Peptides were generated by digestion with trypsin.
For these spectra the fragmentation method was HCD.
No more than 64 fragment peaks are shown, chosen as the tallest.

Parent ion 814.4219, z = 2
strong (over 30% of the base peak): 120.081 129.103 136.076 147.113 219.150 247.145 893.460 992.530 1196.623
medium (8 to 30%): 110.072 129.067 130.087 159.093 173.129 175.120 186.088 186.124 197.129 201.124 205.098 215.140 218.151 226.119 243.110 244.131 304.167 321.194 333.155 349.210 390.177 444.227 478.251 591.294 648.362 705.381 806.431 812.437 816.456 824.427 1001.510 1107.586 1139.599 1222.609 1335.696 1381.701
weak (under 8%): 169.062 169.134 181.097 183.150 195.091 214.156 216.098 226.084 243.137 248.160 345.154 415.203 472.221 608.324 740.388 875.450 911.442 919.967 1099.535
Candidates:
1. VFGQGFVSTGGIETTK [favoured, 70%]
2. VFGQGFVSTGGLETTK [outside chance, 30%]
The I/L forms fit the peaks equally well.
Peaks accounted for (top candidate):
imm. F 120.081
y1-H2O 129.103
y1-NH3 130.087
y1 147.113
int GQ 186.088
int FG 205.098
int IE-CO 215.140
int TGG 216.098
a2 219.150
int GQG 243.110
int IE 243.137
b2 247.145
y2 248.160
b3 304.167
int FGQ 333.155
y3 349.210
int FGQG 390.177
b4-NH3 415.203
b5-NH3 472.221
y4 478.251
y6 648.362
y7 705.381
y8 806.431
y9-H2O 875.450
y9 893.460
y10 992.530
y11 1139.599
y12 1196.623
y14 1381.701